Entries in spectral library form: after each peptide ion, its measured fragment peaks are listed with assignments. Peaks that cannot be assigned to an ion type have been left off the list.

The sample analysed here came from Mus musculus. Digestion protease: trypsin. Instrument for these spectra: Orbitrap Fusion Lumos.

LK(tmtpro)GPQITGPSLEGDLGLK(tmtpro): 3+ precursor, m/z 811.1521
224.103		9 [int. GPS-H2O]
242.114		7 [int. GPS]
283.140		15 [int. GPQ]
305.214		44 [intact tag]
414.767		8 [b5^2]
451.320		100 [y1]
529.366		7 [b2-NH3]
546.393		42 [b2]
564.404		24 [y2]
603.414		24 [b3]
621.426		64 [y3]
715.443		16 [int. K(tmtpro)GPQ]
734.509		25 [y4]
800.531		8 [a5]
828.526		27 [b5]
906.557		26 [y6]
913.615		15 [a6]
941.608		12 [b6]
1035.600		15 [y7]
1042.657		6 [b7]
Probability correct: 99%

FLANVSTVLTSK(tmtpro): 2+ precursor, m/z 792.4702
120.081		67 [Imm-F]
158.092		5 [int. AN-CO]
185.128		7 [int. LA]
186.087		37 [int. AN]
186.123		20 [int. NV-CO]
201.123		7 [int. TV]
214.119		16 [int. NV]
233.165		77 [a2]
261.160		68 [b2]
270.145		22 [int. VST-H2O]
285.156		24 [int. ANV]
288.154		9 [int. VST]
299.171		22 [int. LAN]
305.214		35 [intact tag]
332.197		24 [b3]
398.240		8 [int. LANV]
429.213		7 [b4-NH3]
446.240		22 [b4]
451.320		83 [y1]
517.314		7 [a5]
528.282		9 [b5-NH3]
538.352		77 [y2]
545.308		17 [b5]
621.388		5 [y3-H2O]
639.399		100 [y3]
733.394		5 [b7]
734.472		8 [y4-H2O]
752.483		87 [y4]
851.552		28 [y5]
952.598		19 [y6]
1039.630		44 [y7]
1138.699		7 [y8]
Probability correct: 99%

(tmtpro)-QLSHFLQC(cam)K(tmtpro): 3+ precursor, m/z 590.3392
110.071		75 [Imm-H]
120.081		21 [Imm-F]
197.103		6 [int. SH-CO]
225.098		5 [int. SH]
257.140		4 [int. HF-CO]
285.134		4 [int. HF]
305.214		30 [intact tag]
433.273		34 [b1]
451.320		100 [y1]
518.366		11 [a2]
546.357		40 [b2]
605.394		8 [a3]
611.350		35 [y2]
615.378		37 [b3-H2O]
633.388		98 [b3]
721.397		4 [y3-H2O]
722.383		14 [y3-NH3]
739.408		17 [y3]
742.453		42 [a4]
752.437		32 [b4-H2O]
770.448		66 [b4]
852.492		19 [y4]
889.520		16 [a5]
917.516		20 [b5]
999.560		6 [y5]
Probability correct: 99%

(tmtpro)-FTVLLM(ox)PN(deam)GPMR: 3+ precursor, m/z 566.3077
120.081		6 [Imm-F]
158.092		2 [y1-NH3]
175.119		11 [y1]
213.087		2 [int. PN(deam)]
270.108		2 [int. PN(deam)G]
305.214		15 [intact tag]
386.186		5 [y3-NH3]
403.212		5 [y3]
424.288		14 [a1]
443.207		8 [y4-NH3]
452.283		56 [b1]
460.233		100 [y4]
535.320		12 [b2-H2O]
553.330		40 [b2]
558.234		5 [y5-NH3]
575.260		31 [y5]
624.404		12 [a3]
634.388		16 [b3-H2O]
652.399		93 [b3]
655.287		6 [y6-NH3]
672.313		76 [y6]
737.488		5 [a4]
755.350		11 [y7-CH4SO]
765.482		81 [b4]
819.348		4 [y7]
868.434		6 [y8-CH4SO]
878.566		14 [b5]
932.431		2 [y8]
Probability correct: 99%

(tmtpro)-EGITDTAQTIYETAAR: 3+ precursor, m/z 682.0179
136.076		53 [Imm-Y]
158.092		9 [y1-NH3]
175.119		42 [y1]
199.071		12 [int. TD-H2O]
217.082		11 [int. TD]
305.214		26 [intact tag]
406.262		100 [a1]
418.240		24 [y4]
434.257		17 [b1]
491.278		46 [b2]
547.283		18 [y5]
576.367		21 [a3]
604.362		69 [b3]
705.410		29 [b4]
710.346		63 [y6]
820.435		41 [b5]
823.429		34 [y7]
903.473		11 [b6-H2O]
921.483		18 [b6]
924.476		32 [y8]
992.520		10 [b7]
1034.518		11 [y9-H2O]
1052.534		20 [y9]
Probability correct: 90%

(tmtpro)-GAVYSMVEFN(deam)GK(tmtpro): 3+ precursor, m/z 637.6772
120.081		43 [Imm-F]
136.076		25 [Imm-Y]
201.123		8 [int. VE-CO]
229.118		7 [int. VE]
305.214		43 [intact tag]
362.236		8 [b1]
433.273		21 [b2]
451.320		100 [y1]
508.341		32 [y2]
532.341		50 [b3]
623.368		47 [y3]
695.404		23 [b4]
764.426		46 [b5-H2O]
770.436		17 [y4]
782.436		67 [b5]
895.467		11 [b6-H2O]
913.476		24 [b6]
Probability correct: 99%